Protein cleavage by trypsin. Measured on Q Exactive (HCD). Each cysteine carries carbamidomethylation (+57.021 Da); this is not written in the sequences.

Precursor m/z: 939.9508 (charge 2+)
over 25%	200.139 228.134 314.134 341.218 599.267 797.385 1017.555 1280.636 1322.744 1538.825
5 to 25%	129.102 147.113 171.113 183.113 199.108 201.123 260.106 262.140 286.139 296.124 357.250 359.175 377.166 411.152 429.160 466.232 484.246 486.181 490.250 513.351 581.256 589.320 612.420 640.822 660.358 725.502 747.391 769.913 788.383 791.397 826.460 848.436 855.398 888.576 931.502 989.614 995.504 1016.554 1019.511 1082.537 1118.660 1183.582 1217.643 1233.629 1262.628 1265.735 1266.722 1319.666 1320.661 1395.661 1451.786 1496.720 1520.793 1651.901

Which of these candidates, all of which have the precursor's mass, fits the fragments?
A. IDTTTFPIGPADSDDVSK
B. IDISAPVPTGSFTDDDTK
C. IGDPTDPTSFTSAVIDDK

Answer C: IGDPTDPTSFTSAVIDDK. Matched b and y ions stand at 1 for A, 1 for B and 19 for C.

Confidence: 99%
Peak annotations: y1-H2O (129.10), y1 (147.11), b2 (171.11), internal PT (199.11), y2 (262.14), b3 (286.14), internal DPT-H2O (296.12), internal DPT (314.13), y3 (377.17), internal DPTD (429.16), b5-H2O (466.23), y4 (490.25), b6-H2O (581.26), y5 (589.32), b6 (599.27), y12++ (640.82), y6 (660.36), y7 (747.39), y15-H2O++ (788.38), y15++ (797.39), y8 (848.44), y9 (995.50), y10 (1082.54), y11 (1183.58), y12-H2O (1262.63), y12 (1280.64), y13 (1395.66), y14 (1496.72)
Probably mixed in: NLISEGFETYIVRPIK/2 at m/z 940.02, with b2 (228.13), b3 (341.22), y3 (357.25), y4 (513.35), y5 (612.42), y6 (725.50), y8 (989.61), y9 (1118.66), y11 (1322.74), y12 (1451.79), y13 (1538.83), y14 (1651.90)